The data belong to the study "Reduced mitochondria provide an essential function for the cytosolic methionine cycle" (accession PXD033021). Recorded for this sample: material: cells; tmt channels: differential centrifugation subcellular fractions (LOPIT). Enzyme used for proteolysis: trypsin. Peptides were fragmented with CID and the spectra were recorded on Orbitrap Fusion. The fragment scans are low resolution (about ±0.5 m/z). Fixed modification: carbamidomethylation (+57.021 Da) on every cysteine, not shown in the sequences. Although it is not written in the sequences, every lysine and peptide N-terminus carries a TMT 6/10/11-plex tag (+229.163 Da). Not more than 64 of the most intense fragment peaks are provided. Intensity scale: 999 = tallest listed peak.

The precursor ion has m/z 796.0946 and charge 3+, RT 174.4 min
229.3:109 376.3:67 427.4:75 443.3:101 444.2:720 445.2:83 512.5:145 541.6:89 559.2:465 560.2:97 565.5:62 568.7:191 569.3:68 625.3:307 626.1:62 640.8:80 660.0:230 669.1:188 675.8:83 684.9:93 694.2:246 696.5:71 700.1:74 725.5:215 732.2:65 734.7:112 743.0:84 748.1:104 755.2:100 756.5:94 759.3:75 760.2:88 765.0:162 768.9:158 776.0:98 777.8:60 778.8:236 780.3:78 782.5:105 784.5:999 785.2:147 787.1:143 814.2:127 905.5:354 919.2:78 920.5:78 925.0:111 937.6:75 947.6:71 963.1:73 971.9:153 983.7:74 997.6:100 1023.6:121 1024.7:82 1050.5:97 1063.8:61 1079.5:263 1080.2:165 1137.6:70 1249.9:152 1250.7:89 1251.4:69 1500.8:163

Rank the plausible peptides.
GGVPELAGLLISMCSLDPTAR [99%]

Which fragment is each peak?
y4 = 444.2; y5 = 559.2; y7 = 759.3; y8 = 919.2; y9 = 1050.5; y10 = 1137.6; b3 = 443.3; b6 = 782.5; b9 = 1023.6; b10^2 = 568.7; b11 = 1249.9; b11^2 = 625.3; b12^2 = 669.1; b13^2 = 734.7; b17^2 = 971.9; b12-H2O^2 = 660.0; b13-H2O^2 = 725.5; b16-H2O^2 = 905.5; b17-H2O^2 = 963.1; b9^2 or a4 = 512.5; y4 isotope = 445.2; y5 isotope = 560.2; b9 isotope = 1024.7

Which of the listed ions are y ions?
y4, y5, y7, y8, y9 and y10.